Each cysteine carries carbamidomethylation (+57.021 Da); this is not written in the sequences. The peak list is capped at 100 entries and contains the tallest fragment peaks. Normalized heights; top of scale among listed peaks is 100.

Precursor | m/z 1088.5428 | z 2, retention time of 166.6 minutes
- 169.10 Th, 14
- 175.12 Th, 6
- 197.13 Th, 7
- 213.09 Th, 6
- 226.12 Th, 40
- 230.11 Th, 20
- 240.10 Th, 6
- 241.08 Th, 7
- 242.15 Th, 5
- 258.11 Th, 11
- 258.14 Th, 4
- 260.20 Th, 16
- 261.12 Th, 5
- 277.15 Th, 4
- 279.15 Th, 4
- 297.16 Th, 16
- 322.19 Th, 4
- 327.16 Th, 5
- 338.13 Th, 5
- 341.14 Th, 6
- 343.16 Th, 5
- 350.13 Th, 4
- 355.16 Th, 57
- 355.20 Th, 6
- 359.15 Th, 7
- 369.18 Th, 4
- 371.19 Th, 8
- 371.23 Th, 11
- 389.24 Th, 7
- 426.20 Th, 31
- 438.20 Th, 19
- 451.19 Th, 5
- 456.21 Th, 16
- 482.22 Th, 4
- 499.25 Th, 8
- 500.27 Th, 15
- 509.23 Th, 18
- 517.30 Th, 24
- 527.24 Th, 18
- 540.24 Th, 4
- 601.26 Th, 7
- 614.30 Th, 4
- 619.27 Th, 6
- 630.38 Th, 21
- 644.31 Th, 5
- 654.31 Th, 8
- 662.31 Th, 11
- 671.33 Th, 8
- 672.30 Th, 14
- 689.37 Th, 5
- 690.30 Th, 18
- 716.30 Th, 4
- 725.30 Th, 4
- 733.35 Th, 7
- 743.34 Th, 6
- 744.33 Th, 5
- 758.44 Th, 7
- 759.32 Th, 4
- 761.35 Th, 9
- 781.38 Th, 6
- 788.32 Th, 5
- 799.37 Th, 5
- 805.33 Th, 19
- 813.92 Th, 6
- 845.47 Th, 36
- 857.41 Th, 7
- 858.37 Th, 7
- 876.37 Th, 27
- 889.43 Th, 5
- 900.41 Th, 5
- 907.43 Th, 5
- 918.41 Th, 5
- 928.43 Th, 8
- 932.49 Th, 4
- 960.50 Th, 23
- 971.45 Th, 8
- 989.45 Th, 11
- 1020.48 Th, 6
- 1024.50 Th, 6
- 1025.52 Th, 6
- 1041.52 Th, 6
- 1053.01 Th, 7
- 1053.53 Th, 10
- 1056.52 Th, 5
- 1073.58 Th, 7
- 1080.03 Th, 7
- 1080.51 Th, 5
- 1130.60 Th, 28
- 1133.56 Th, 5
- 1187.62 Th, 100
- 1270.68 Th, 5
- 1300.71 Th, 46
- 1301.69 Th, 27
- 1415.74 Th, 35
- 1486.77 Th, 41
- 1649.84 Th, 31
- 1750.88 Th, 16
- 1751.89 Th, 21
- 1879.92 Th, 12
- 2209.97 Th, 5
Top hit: APQETYADIGGLDSQIQEIK
Probability: 99%
Other possibilities: n/a
Modifications: none; Calculated mass: 2175.0695 Da; Precursor mass error: +0.7 ppm; Observed mass: 2175.071 Da
Annotated peaks: {"260.20": "y2", "389.24": "y3", "517.30": "y4", "630.38": "y5", "758.44": "y6", "845.47": "y7", "960.50": "y8", "1073.58": "y9", "1130.60": "y10", "1187.62": "y11", "1300.71": "y12", "1415.74": "y13", "1486.77": "y14", "1649.84": "y15", "1750.88": "y16", "1879.92": "y17", "1053.01": "y19++", "169.10": "b2", "297.16": "b3", "426.20": "b4", "527.24": "b5", "690.30": "b6", "761.35": "b7", "876.37": "b8", "989.45": "b9", "371.23": "y3-H2O", "500.27": "y4-NH3", "279.15": "b3-H2O", "509.23": "b5-H2O", "672.30": "b6-H2O", "743.34": "b7-H2O", "744.33": "b7-NH3", "858.37": "b8-H2O", "971.45": "b9-H2O", "499.25": "a5", "662.31": "a6", "733.35": "a7", "1080.03": "precursor-NH3++", "226.12": "PQ internal", "230.11": "QE-CO internal", "240.10": "QE-H2O internal", "242.15": "QI internal", "258.11": "QE internal", "341.14": "QET-H2O internal", "343.16": "DIGG internal", "350.13": "YAD internal", "355.16": "PQE internal", "359.15": "QET internal", "371.19": "IQE internal", "456.21": "PQET internal", "619.27": "PQETY internal", "1751.89": "y16 13C"}

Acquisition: The sample originates from Danio rerio. The sample: material: whole brain homogenate. Peptides were generated by digestion with trypsin. Instrument: Q Exactive.